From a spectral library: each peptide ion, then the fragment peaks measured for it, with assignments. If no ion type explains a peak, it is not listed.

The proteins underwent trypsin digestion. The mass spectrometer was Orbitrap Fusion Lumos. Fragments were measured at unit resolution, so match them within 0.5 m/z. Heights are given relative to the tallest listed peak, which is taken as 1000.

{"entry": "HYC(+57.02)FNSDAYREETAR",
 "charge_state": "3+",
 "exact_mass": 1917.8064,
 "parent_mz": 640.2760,
 "peaks": [[273.12,82,"a2"],[301.19,98,"b2"],[498.46,264,"y8²⁺ or b8²⁺"],[580.10,87,"b9²⁺"],[588.32,55,"y5-NH3"],[634.54,144,"prec-H2O³⁺"],[730.08,194,"y12²⁺"],[801.25,91,"y13-H2O²⁺ or y13-NH3²⁺"],[810.08,937,"y13²⁺"],[891.66,1000,"y14²⁺"]]}
Posterior probability: 0.99

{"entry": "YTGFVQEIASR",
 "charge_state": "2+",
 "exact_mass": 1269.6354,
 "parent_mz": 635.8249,
 "peaks": [[237.17,163,"a2"],[247.15,39,"b2-H2O"],[262.22,31,"y2"],[265.17,99,"b2"],[304.17,106,"b3-H2O"],[322.24,44,"b3"],[333.21,82,"y3"],[441.28,113,"a4"],[446.29,102,"y4"],[469.20,54,"b4"],[540.33,46,"a5"],[554.39,37,"y10²⁺"],[568.22,40,"b5"],[575.32,184,"y5"],[685.49,38,"y6-H2O"],[686.43,73,"y6-NH3"],[703.42,634,"y6"],[802.48,509,"y7"],[949.56,164,"y8"],[989.55,41,"y9-NH3"],[1006.59,1000,"y9"],[1089.67,31,"y10-H2O"],[1107.62,224,"y10"]]}
Posterior probability: 0.99

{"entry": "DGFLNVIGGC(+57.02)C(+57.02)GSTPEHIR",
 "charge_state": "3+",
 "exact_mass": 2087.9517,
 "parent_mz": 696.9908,
 "peaks": [[320.15,306,"b3"],[425.27,90,"y3"],[530.29,125,"b5-NH3"],[547.34,66,"b5"],[609.03,117,"y10²⁺"],[618.38,63,"a6"],[629.36,110,"b6-NH3"],[637.46,183,"y11²⁺"],[646.40,187,"b6"],[651.40,569,"y5"],[656.98,99,"y12-H2O²⁺"],[665.98,788,"y12²⁺"],[713.58,113,"y13-H2O²⁺"],[722.59,1000,"y13²⁺"],[752.44,194,"y6"],[772.03,281,"y14²⁺"],[829.20,414,"y15²⁺"],[839.53,148,"y7"],[885.69,199,"y16²⁺"],[896.52,382,"y8"],[1056.56,353,"y9"],[1216.60,67,"y10"],[1273.65,137,"y11"],[1330.65,602,"y12"],[1443.68,202,"y13"]]}
Posterior probability: 0.99

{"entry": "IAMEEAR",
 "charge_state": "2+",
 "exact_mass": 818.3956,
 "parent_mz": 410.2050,
 "peaks": [[157.07,115,"a2 or y1-H2O"],[175.08,80,"y1"],[185.17,114,"b2"],[229.17,28,"y2-NH3"],[246.25,81,"y2"],[375.22,124,"y3"],[486.31,30,"y4-H2O"],[504.29,263,"y4"],[618.36,30,"y5-NH3"],[635.29,940,"y5"],[706.36,1000,"y6"]]}
Posterior probability: 0.99

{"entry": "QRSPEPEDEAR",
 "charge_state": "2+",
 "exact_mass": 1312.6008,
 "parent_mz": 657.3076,
 "peaks": [[246.20,115,"y2"],[285.24,35,"b2"],[372.20,36,"b3"],[375.27,123,"y3"],[490.37,54,"y4"],[581.43,62,"b5-NH3"],[598.34,155,"b5"],[648.66,1000,"prec-H2O²⁺"],[716.36,194,"y6"],[824.45,60,"b7"],[921.45,45,"b8-H2O"],[939.48,260,"b8"],[942.45,145,"y8"],[1029.48,177,"y9"],[1050.51,50,"b9-H2O"],[1068.47,228,"b9"],[1139.57,60,"b10"]]}
Posterior probability: 0.99